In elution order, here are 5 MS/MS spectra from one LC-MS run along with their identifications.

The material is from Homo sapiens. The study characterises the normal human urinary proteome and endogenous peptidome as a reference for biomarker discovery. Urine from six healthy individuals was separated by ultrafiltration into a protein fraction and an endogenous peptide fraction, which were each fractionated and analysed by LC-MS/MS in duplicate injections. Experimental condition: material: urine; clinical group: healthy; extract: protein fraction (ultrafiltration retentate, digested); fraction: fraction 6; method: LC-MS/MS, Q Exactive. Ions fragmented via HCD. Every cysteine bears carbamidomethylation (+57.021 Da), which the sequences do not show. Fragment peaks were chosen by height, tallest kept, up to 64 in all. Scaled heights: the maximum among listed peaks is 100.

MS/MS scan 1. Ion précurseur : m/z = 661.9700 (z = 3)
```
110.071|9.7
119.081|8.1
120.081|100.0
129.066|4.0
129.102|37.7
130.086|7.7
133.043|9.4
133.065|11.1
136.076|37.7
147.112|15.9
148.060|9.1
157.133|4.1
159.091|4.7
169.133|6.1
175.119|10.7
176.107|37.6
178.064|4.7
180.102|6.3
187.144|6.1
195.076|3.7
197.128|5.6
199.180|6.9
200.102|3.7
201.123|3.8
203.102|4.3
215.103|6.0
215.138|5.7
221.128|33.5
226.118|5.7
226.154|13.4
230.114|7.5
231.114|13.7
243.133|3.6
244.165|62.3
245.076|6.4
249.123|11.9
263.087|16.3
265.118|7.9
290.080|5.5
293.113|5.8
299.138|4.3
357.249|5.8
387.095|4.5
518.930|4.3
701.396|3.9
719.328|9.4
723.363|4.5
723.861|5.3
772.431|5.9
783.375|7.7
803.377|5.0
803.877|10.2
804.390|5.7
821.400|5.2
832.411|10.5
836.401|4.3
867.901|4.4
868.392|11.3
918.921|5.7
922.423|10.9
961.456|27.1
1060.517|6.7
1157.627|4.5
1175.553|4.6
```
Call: FTECCQ(+0.98)AADKAACLLPK
Posterior probability: 0.95
Modifications: deamidation on Q6
Molecular formula: C83H134N22O28S3
Monoisotopic mass: 1982.8900 Da
Precursor mass error: -0.9 ppm
Bond coverage: 10 of 16
Order taken from the database: C5-Q6, A7-K10, A12-L14
Peak assignments:
| m/z | ion |
|---|---|
| 120.081 | F immonium |
| 129.102 | y1-H2O |
| 130.086 | y1-NH3 |
| 133.043 | C(cam) immonium |
| 147.112 | y1 |
| 221.128 | a2 |
| 226.154 | y2-H2O |
| 231.114 | b2-H2O |
| 244.165 | y2 |
| 249.123 | b2 |
| 290.080 | int EC |
| 357.249 | y3 |
| 701.396 | y6 |
| 723.861 | y13^2 |
| 772.431 | y7 |
| 803.877 | y14^2 |
| 868.392 | y15^2 |
| 918.921 | y16^2 |
| 1157.627 | y11 |

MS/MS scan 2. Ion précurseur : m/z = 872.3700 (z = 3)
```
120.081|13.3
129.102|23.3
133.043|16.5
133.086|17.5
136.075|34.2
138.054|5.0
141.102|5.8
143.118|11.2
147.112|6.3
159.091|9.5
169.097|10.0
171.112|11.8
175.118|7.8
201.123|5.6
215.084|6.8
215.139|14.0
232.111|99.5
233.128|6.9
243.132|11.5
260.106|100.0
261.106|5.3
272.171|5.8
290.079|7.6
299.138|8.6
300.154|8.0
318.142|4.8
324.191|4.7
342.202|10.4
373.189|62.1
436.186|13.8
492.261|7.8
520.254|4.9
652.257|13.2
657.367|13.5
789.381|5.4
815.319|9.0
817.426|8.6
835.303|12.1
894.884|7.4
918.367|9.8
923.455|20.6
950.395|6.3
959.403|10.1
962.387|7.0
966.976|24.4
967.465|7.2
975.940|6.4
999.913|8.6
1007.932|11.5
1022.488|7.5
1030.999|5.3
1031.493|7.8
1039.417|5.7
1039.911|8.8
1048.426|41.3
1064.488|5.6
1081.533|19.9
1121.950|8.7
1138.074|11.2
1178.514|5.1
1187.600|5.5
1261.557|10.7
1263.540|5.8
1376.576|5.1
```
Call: CVLFPYGGCQGN(+0.98)GNKFYSEKEC
Posterior probability: 0.95
Modifications: deamidation on N12
Molecular formula: C113H163N29O37S3
Monoisotopic mass: 2614.0927 Da
Precursor mass error: -1.7 ppm
Bond coverage: 11 of 21
Order taken from the database: C1-V2, G7-G11, G13-K15, S18-E19, K20-C22
Peak assignments:
| m/z | ion |
|---|---|
| 120.081 | F immonium |
| 133.043 | a1 |
| 136.075 | Y immonium |
| 232.111 | a2 |
| 260.106 | b2 |
| 290.079 | y2-H2O |
| 318.142 | int PYG |
| 373.189 | b3 |
| 436.186 | y3 |
| 492.261 | a4 |
| 520.254 | b4 |
| 652.257 | y5 |
| 815.319 | y6 |
| 918.367 | y16^2 |
| 962.387 | y7 |
| 999.913 | y17^2 |
| 1039.417 | y18-H2O^2 |
| 1039.911 | y18-NH3^2 |
| 1048.426 | y18^2 |
| 1121.950 | y19^2 |
| 1178.514 | y20^2 |
| 1261.557 | y10 |
| 1376.576 | y11 |

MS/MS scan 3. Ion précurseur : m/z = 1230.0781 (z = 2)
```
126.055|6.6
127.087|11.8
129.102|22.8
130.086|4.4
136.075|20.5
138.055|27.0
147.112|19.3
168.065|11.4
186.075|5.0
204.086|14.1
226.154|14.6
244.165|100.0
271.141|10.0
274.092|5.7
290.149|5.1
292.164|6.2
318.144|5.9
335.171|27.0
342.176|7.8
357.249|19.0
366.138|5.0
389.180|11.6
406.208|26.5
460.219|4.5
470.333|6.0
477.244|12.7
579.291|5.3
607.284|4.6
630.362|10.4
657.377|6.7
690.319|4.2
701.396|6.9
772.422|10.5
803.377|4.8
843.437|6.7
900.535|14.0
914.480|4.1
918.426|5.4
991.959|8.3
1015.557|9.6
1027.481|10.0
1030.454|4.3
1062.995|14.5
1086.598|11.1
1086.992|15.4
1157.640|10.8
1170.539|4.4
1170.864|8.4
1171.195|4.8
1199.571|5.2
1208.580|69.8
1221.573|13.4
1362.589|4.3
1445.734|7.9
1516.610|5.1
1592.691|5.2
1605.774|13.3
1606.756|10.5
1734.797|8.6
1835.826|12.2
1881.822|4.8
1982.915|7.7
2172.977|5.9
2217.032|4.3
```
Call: (+43.01)-YKAAFTECCQAADKAACLLPK
Posterior probability: 0.99
Modifications: carbamylation on the N-terminus
Molecular formula: C105H167N29O33S3
Monoisotopic mass: 2458.1443 Da
Precursor mass error: -1.1 ppm
Bond coverage: 17 of 20
Order taken from the database: Y1-K2, C9-Q10, K14-A15
Peak assignments:
| m/z | ion |
|---|---|
| 129.102 | y1-H2O |
| 130.086 | y1-NH3 |
| 136.075 | Y immonium |
| 147.112 | y1 |
| 226.154 | y2-H2O |
| 244.165 | y2 |
| 271.141 | int QAA |
| 290.149 | int AAF |
| 318.144 | b2-NH3 |
| 335.171 | b2 |
| 357.249 | y3 |
| 389.180 | b3-NH3 |
| 406.208 | b3 |
| 460.219 | b4-NH3 |
| 470.333 | y4 |
| 477.244 | b4 |
| 607.284 | b5-NH3 |
| 630.362 | y5 |
| 701.396 | y6 |
| 803.377 | y14^2 |
| 900.535 | y8 |
| 918.426 | y16^2 |
| 991.959 | y17^2 |
| 1015.557 | y9 |
| 1027.481 | y18^2 |
| 1062.995 | y19^2 |
| 1086.598 | y10 |
| 1157.640 | y11 |
| 1221.573 | precursor-NH3^2 |
| 1445.734 | y13 |
| 1734.797 | y15 |
| 1835.826 | y16 |
| 1982.915 | y17 |

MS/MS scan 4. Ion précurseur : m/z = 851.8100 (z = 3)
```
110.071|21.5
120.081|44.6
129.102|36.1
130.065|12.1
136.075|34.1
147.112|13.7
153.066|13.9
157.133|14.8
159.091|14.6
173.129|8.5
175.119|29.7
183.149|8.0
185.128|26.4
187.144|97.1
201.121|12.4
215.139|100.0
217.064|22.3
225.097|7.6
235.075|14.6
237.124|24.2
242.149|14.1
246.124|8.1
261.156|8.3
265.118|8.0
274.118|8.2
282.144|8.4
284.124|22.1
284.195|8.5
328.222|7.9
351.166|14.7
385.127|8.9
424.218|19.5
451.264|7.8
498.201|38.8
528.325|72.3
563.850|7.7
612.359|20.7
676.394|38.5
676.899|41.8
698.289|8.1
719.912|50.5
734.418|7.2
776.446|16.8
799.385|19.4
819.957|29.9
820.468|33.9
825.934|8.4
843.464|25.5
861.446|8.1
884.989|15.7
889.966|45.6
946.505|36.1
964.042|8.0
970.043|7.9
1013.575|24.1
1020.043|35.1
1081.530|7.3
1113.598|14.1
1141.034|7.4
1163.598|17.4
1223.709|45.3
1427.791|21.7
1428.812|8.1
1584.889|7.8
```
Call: TLIANDGTALGVGFPIGITVDPARGK
Posterior probability: 0.90
Modifications: none
Molecular formula: C114H189N31O35
Monoisotopic mass: 2552.3962 Da
Precursor mass error: +4.7 ppm
Bond coverage: 8 of 25
Order taken from the database: T1-L2, A4-V12, G13-F14, P15-I16, G17-I18, T19-D21, P22-G25
Peak assignments:
| m/z | ion |
|---|---|
| 120.081 | F immonium |
| 129.102 | y1-H2O |
| 147.112 | y1 |
| 187.144 | a2 |
| 215.139 | b2 |
| 242.149 | int ALG |
| 284.124 | int DPA |
| 284.195 | int IGI |
| 328.222 | b3 |
| 528.325 | y5 |
| 612.359 | y12^2 |
| 843.464 | y8 |
| 1013.575 | y10 |
| 1113.598 | y23^2 |
| 1223.709 | y12 |
| 1427.791 | y14 |

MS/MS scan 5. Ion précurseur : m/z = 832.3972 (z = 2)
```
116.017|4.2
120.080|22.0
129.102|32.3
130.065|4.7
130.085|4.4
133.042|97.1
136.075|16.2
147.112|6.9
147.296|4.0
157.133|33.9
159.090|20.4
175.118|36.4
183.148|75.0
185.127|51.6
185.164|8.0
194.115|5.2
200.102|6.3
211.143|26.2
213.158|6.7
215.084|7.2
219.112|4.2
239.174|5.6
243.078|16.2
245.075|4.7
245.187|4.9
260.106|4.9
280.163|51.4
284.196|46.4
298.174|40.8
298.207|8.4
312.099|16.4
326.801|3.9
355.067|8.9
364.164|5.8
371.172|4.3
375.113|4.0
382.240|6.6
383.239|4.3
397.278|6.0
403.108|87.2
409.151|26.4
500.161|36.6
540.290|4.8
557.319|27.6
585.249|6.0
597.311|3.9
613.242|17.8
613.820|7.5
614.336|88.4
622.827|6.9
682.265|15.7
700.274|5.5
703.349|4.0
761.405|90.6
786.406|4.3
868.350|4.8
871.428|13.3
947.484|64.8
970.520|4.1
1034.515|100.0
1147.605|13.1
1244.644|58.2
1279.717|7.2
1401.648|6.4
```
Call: CVCPLSWFGPWVR
Posterior probability: 0.99
Modifications: only the fixed ones
Molecular formula: C78H110N20O17S2
Monoisotopic mass: 1662.7799 Da
Precursor mass error: -0.0 ppm
Bond coverage: 9 of 12
Order taken from the database: C1-V2, P10-V12
Peak assignments:
| m/z | ion |
|---|---|
| 120.080 | F immonium |
| 133.042 | a1 |
| 159.090 | W immonium |
| 175.118 | y1 |
| 183.148 | int PL-CO |
| 211.143 | int PL |
| 260.106 | b2 |
| 280.163 | int PLS-H2O |
| 298.174 | int PLS |
| 371.172 | int CPL |
| 540.290 | y4-NH3 |
| 557.319 | y4 |
| 597.311 | y5-NH3 |
| 613.820 | y10-H2O^2 |
| 614.336 | y5 |
| 622.827 | y10^2 |
| 761.405 | y6 |
| 947.484 | y7 |
| 1034.515 | y8 |
| 1147.605 | y9 |
| 1244.644 | y10 |